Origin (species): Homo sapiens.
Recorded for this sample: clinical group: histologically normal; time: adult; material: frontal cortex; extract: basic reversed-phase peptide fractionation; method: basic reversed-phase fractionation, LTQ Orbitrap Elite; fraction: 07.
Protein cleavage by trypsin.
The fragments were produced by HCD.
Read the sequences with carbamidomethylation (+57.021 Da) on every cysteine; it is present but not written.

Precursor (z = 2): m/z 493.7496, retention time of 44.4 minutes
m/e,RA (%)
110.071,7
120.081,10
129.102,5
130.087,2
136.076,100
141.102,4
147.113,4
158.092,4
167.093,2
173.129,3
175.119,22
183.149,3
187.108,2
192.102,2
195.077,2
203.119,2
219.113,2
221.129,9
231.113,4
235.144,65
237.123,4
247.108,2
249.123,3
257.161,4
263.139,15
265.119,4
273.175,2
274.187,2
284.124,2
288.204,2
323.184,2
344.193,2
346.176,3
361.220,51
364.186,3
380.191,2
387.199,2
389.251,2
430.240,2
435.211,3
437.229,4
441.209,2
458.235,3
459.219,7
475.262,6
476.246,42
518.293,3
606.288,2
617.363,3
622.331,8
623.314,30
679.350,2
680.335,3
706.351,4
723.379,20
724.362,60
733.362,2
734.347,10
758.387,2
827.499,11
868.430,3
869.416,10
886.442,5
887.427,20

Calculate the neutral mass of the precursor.
Applying (m/z − 1.00728) × 2 yields 985.485 Da.

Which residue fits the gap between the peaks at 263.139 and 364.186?
The residue mass of threonine (T) is 101.048, which matches the gap of 101.047.

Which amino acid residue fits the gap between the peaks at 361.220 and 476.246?
Observed difference: 115.026. Matching residue: asparagine (N) with deamidation. Residue mass: 115.027.

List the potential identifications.
VYTFN[+0.9840]SVR (confidence 0.99)

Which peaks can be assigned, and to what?
175.119: y1 +R, 274.187: y2 +V, 361.220: y3 +S, 476.246: y4 +N[+0.9840], 623.314: y5 +F, 724.362: y6 +T, 887.427: y7 +Y, 263.139: b2 +VY, 364.186: b3 +T, 158.092: y1-NH3, 257.161: y2-NH3, 344.193: y3-NH3, 458.235: y4-H2O, 459.219: y4-NH3, 606.288: y5-NH3, 706.351: y6-H2O, 869.416: y7-H2O, 435.211: y7-H2O^2+, 346.176: b3-H2O, 235.144: a2, 187.108: internal SV, 221.129: internal TF-CO, 231.113: internal TF-H2O, 237.123: internal YT-CO, 247.108: internal YT-H2O, 249.123: internal TF, 265.119: internal YT, 120.081: Imm-F, 136.076: Imm-Y

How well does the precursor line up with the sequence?
The mass error is -2.3 ppm, as the calculated m/z is 493.7507.

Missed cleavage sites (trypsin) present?
Zero missed sites.

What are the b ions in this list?
b2 and b3.

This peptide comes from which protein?
Plasma membrane calcium-transporting ATPase 3 (ATP2B3, Q16720), residues 573 to 580; the same sequence is also encoded elsewhere (other genes: 3).